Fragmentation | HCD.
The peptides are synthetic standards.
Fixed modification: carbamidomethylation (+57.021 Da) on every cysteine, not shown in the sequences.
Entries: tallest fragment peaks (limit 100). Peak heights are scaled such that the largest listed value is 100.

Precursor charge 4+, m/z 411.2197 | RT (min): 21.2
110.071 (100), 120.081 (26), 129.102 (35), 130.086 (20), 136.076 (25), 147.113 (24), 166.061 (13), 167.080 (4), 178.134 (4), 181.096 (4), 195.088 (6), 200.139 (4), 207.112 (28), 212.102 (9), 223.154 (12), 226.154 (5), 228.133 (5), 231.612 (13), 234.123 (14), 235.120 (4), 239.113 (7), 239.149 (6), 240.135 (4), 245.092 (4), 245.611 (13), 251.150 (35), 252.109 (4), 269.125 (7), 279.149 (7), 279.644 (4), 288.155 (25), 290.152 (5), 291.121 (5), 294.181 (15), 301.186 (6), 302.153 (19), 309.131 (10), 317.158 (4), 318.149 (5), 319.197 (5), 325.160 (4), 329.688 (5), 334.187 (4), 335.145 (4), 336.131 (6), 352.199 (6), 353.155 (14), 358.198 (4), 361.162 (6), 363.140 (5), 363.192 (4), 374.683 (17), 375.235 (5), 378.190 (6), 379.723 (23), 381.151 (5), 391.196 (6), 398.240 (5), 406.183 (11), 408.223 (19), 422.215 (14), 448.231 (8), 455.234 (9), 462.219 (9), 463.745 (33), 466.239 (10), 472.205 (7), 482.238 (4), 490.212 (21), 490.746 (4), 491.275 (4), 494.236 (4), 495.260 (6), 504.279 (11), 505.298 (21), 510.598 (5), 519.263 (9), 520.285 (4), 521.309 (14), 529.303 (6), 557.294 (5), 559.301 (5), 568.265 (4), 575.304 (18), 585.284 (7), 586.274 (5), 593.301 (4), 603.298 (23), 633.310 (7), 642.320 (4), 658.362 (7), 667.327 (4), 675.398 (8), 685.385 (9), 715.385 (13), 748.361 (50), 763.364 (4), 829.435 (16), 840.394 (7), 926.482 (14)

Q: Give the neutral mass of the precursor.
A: 1640.850 Da, where the mass equals 4 times (m/z − 1.00728).

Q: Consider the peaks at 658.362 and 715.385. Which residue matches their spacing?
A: Delta = 57.023; match: glycine (G) (residue mass 57.021).

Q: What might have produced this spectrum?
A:
1) IHTNHLPNGHINFK [99%]

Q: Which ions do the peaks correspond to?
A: 110.071 -> immonium H; 129.102 -> y1-H2O; 251.150 -> b2; 463.745 -> y8 2+; 120.081 -> immonium F; 147.113 -> y1; 603.298 -> b5; 490.212 -> int(HTNH); 130.086 -> y1-NH3; 408.223 -> y3; 302.153 -> b5 2+; 575.304 -> a5; 829.435 -> y7; 294.181 -> y2; 353.155 -> int(HTN); 926.482 -> y8; 422.215 -> int(NGHI); 521.309 -> y4; 715.385 -> y6; 223.154 -> a2; 406.183 -> int(PNGH); 504.279 -> y4-NH3; 466.239 -> b4; 309.131 -> int(NGH); 455.234 -> b8-H2O 2+; 212.102 -> int(PN); 519.263 -> int(PNGHI); 448.231 -> b4-H2O; 269.125 -> int(PNG); 239.113 -> int(HT); 633.310 -> int(PNGHIN); 585.284 -> b5-H2O; 658.362 -> y5; 352.199 -> b3; 391.196 -> y3-NH3; 195.088 -> int(GH); 586.274 -> b5-NH3; 228.133 -> int(IN); 329.688 -> y5 2+; 335.145 -> int(HTN-H2O); 520.285 -> y9 2+; 252.109 -> int(NH); 200.139 -> int(IN-CO); 334.187 -> b3-H2O; 358.198 -> y6 2+

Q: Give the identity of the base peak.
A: m/z 110.071 is immonium H: the immonium ion of histidine.